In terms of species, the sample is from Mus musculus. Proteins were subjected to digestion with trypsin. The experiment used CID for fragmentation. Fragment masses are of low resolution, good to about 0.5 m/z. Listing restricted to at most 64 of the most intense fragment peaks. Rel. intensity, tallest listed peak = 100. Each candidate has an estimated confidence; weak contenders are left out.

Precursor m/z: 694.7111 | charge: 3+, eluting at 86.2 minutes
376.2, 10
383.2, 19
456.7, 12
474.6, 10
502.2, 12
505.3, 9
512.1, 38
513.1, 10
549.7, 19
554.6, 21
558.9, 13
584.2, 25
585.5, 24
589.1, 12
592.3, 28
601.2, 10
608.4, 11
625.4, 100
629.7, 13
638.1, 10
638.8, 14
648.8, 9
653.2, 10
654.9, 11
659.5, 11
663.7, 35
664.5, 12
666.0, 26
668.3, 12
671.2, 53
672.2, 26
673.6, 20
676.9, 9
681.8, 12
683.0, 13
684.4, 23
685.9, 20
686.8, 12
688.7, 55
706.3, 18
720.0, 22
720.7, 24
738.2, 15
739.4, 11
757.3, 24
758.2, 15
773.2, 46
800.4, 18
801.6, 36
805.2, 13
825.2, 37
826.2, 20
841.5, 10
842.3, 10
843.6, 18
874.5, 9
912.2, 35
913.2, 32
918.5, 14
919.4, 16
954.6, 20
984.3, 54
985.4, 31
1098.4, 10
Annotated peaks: 383.2 y3 +HAR, 512.1 y4 +E, 625.4 y5 +L, 738.2 y6 +I, 825.2 y7 +S, 912.2 y8 +S, 456.7 y8++, 1098.4 y9 +W, 549.7 y9++, 706.3 y12++ +PSE, 584.2 b4, 671.2 b5 +S, 984.3 b8 +PSE, 954.6 b16++, 653.2 b5-H2O, 663.7 b11-H2O++, 688.7 prec-H2O+++, 513.1 y4 13C, 672.2 b5 13C, 826.2 y7 13C, 985.4 b8 13C
Sequences that fit:
* [TMT6plex]-ALGLSPSEWSSILEHAR, probability 99%
Modified residues: a TMT 6/10/11-plex tag on the N-terminus | Theoretical neutral mass: 2081.1108 Da | Precursor error: +0.3 ppm | Intensity explained: 48% | Bonds covered: 10 of 16 | Source protein: CST complex subunit CTC1 (Ctc1, Q5SUQ9) | Species: Mus musculus | Order not shown by the fragments: A1-L4, P6-E8, H15-A16